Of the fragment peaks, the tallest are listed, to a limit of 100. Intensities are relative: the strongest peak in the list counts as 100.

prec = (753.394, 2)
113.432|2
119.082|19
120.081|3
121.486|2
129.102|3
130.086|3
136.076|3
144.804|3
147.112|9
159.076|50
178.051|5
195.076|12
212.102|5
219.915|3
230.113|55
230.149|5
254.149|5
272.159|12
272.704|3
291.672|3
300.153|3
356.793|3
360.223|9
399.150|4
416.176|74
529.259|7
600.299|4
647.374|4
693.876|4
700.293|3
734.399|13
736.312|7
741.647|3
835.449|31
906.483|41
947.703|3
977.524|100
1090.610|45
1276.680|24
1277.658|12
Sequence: TQE[Carbamidomethyl]IAATSSTVNVK (fairly confident)
Modifications: carbamidomethylation on E3
Chemical formula: C62H108N18O25
Calculated mass: 1504.7733 Da
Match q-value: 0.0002
Taxon: Flavobacterium johnsoniae
Residues whose order the peaks leave open: T1-Q2, S9-V11, N12-V13
Explained peaks: 977.524 [y10], 416.176 [b3], 230.113 [b2], 1090.610 [y11], 906.483 [y9], 835.449 [y8], 1276.680 [y12], 734.399 [y7], 272.159 [internal E[Carbamidomethyl]I-CO], 147.112 [y1], 360.223 [y3], 529.259 [b4], 212.102 [b2-H2O], 399.150 [b3-NH3], 647.374 [y6], 600.299 [b5], 300.153 [internal E[Carbamidomethyl]I], 129.102 [y1-H2O], 130.086 [y1-NH3]

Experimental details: Organism(s): Flavobacterium johnsoniae. Sample details: strain: CJ1827 (streptomycin-resistant derivative of ATCC 17061); material: cell lysate; medium: Casitone Yeast Extract (CYE); extract: anti-GFP co-immunoprecipitation after DSSO cross-linking. Digested with trypsin. Which instrument? Q Exactive Plus. Charge deconvolution was applied to those fragments whose charge was readable.